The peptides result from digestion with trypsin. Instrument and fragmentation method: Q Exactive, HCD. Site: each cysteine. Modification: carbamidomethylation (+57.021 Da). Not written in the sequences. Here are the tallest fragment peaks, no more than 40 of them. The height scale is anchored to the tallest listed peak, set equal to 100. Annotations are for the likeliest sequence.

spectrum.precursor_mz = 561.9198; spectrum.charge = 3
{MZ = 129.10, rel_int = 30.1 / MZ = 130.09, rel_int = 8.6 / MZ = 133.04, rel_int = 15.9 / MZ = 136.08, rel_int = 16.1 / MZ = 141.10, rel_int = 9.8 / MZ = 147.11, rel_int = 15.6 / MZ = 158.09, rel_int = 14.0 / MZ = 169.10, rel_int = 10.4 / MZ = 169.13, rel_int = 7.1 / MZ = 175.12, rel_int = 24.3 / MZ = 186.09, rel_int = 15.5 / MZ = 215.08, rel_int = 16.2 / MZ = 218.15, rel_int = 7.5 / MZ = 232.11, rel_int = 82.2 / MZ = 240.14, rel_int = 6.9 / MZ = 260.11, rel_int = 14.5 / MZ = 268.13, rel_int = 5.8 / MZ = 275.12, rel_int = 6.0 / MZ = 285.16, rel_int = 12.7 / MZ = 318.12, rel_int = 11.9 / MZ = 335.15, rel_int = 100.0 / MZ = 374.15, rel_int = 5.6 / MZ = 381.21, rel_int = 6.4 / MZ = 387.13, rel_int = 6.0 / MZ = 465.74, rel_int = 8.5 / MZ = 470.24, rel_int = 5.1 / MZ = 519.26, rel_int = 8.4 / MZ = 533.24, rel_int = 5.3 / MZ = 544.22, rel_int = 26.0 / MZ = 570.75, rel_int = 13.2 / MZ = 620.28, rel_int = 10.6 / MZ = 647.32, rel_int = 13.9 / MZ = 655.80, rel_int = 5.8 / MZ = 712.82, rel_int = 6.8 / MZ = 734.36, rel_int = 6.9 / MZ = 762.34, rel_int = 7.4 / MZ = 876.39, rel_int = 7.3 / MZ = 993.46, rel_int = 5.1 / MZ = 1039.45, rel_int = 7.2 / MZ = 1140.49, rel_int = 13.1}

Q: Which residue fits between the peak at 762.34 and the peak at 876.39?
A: The difference is 114.05, which corresponds to asparagine (N), residue mass 114.04.

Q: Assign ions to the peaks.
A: 129.10: y1-H2O, 130.09: y1-NH3, 133.04: a1, 136.08: Y immonium, 147.11: y1, 158.09: internal NA-CO, 186.09: internal NA, 218.15: y2, 232.11: a2, 260.11: b2, 285.16: internal VNA, 374.15: b3, 381.21: y3, 544.22: internal YNHE, 570.75: y9^2, 620.28: y10^2, 655.80: y11^2, 712.82: y12^2, 762.34: y6, 876.39: y7, 1039.45: y8, 1140.49: y9

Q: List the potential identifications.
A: CVNAVTYNHEDYAK (confident, 99%)

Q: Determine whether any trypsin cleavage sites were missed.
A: Count: 0.

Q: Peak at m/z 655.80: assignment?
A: That peak, m/z 655.80, is y11^2: the last 11 residues (AVTYNHEDYAK), charge 2+.